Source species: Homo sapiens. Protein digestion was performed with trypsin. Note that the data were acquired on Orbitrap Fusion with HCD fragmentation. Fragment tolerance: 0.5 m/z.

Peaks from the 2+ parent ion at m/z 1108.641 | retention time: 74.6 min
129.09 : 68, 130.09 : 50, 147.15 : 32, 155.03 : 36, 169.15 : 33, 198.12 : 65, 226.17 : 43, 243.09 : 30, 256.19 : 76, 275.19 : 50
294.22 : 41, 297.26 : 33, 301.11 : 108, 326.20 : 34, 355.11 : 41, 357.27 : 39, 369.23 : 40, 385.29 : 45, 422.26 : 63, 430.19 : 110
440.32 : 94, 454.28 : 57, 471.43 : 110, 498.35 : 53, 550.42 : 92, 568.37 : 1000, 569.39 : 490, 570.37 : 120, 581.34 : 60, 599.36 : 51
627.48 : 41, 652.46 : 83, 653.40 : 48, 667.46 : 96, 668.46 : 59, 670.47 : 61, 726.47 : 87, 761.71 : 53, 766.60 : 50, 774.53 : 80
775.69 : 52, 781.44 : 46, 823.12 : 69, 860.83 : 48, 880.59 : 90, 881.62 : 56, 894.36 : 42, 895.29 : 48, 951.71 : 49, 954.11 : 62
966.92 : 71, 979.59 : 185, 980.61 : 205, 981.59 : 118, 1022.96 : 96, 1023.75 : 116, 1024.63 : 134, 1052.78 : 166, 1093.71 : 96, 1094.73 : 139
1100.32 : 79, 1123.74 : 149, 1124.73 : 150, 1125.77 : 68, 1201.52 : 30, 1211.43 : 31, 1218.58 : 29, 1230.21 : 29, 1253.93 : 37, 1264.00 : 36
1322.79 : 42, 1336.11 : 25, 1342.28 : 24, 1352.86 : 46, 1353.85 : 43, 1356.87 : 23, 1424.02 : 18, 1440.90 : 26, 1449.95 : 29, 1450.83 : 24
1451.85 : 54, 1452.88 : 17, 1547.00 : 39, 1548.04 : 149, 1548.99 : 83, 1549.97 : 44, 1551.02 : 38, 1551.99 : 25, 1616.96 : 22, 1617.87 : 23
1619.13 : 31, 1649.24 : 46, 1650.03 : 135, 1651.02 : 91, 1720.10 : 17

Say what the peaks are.
  147.15 y1 +K
  275.19 y3 +GA
  471.43 y5 +PV
  568.37 y6 +P
  667.46 y7 +V
  766.60 y8 +V
  1093.71 y11 +PMV
  1449.95 y14 +KEV
  1547.00 y15 +P
  256.19 b3 +AAI
  369.23 b4 +L
  498.35 b5 +E
  599.36 b6 +T
  670.47 b7 +A
  1024.63 b10 +PKE
  1123.74 b11 +V
  1450.83 b14 +PMV
  1549.97 b15 +V
  129.09 y1-H2O
  357.27 y4-NH3
  454.28 y5-NH3
  550.42 y6-H2O
  979.59 y10-NH3
  581.34 b6-H2O
  652.46 b7-H2O
  569.39 y6 iso1
  1551.02 b15 iso1

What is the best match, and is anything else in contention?
AAILETAPKEVPMVVVPPVGAK (near certain, 99%)

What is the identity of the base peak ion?
m/z 568.37 = y6; the last 6 residues (PPVGAK), charge 1+.

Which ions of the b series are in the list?
b3, b4, b5, b6, b7, b10, b11, b14 and b15.

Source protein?
Ribosome-binding protein 1 (RRBP1, Q9P2E9), residues 167 to 188.

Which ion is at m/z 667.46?
The ion y7 gives the peak at m/z 667.46; it corresponds to the last 7 residues (VPPVGAK), charge 1+.